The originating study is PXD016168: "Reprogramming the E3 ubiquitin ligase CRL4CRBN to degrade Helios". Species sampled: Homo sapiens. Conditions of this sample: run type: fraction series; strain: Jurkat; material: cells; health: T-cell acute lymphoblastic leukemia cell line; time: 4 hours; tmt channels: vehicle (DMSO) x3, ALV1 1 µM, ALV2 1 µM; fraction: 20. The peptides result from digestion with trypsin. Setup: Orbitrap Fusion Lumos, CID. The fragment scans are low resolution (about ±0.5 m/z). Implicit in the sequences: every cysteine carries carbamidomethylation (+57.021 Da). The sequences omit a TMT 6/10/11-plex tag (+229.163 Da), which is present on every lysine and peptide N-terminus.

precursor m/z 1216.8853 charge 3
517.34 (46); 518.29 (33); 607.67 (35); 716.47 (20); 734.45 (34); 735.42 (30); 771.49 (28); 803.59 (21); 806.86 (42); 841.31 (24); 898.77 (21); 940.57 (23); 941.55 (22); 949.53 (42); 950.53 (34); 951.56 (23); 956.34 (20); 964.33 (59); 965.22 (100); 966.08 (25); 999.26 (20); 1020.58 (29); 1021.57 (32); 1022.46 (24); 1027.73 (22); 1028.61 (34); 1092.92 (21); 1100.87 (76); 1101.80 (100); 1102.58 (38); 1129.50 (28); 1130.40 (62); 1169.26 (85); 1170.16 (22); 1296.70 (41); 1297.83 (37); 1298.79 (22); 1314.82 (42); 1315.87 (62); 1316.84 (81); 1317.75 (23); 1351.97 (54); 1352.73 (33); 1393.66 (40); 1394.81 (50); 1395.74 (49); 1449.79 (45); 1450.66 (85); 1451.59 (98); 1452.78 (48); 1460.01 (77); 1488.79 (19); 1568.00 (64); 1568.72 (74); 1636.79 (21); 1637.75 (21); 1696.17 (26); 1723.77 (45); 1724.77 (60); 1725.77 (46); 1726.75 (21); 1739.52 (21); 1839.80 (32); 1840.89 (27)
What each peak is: b20++ (1100.87) | b17++ (964.33) | y5 (517.34) | y15 (1449.79) | y9 (949.53) | b11 (1314.82) | b14++ (806.86) | b10++ (607.67) | y7 (734.45) | y10 (1020.58) | b21++ (1129.50) | b7 (940.57) | b8 (1027.73) | b6 (803.59) | b5 or y7-H2O (716.47)
Possible identities:
1. LQGTSSHSADTPEASLDSGEGPSGMASQGCPSASR - fairly high, 90%
Mods: only the fixed ones | Error: +2.0 ppm | Share of listed intensity explained: 21% | Bonds covered: 13 of 34